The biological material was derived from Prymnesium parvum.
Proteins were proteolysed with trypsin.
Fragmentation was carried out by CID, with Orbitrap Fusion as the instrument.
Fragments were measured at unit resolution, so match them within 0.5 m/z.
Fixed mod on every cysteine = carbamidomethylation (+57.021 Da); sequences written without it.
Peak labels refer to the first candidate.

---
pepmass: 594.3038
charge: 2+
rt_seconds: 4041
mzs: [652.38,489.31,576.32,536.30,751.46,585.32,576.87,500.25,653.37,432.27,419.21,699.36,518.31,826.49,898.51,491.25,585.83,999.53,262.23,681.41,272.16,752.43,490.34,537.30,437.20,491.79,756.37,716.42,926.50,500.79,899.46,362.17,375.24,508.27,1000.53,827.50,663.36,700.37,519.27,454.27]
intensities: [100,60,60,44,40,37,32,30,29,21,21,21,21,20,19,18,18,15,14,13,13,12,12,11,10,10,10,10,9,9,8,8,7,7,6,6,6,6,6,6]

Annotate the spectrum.
375.24 [y3 +LSR], 432.27 [y4 +G], 489.31 [y5 +G], 652.38 [y6 +Y], 751.46 [y7 +V], 898.51 [y8 +F], 999.53 [y9 +T], 500.25 [y9^2+], 437.20 [b4], 536.30 [b5 +V], 699.36 [b6 +Y], 756.37 [b7 +G], 926.50 [b9 +GL], 491.25 [y9-H2O^2+], 272.16 [b3-H2O], 419.21 [b4-H2O], 518.31 [b5-H2O], 681.41 [b6-H2O], 508.27 [a5], 262.23 [y2 or a3], 585.32 [precursor-H2O^2+], 490.34 [y5 M+1], 537.30 [b5 M+1], 653.37 [y6 M+1], 700.37 [b6 M+1], 752.43 [y7 M+1], 899.46 [y8 M+1], 1000.53 [y9 M+1]

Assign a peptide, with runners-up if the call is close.
STTFVYGGLSR
Estimated probability: 0.99

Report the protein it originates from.
Enoyl reductase (ER) domain-containing protein (AB1Y20_017177, A0AB34ICU7), residues 245 to 255.

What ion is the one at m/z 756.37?
m/z 756.37 is assigned as b7, that is, the first 7 residues (STTFVYG), charge 1+.

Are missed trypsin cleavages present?
No, none.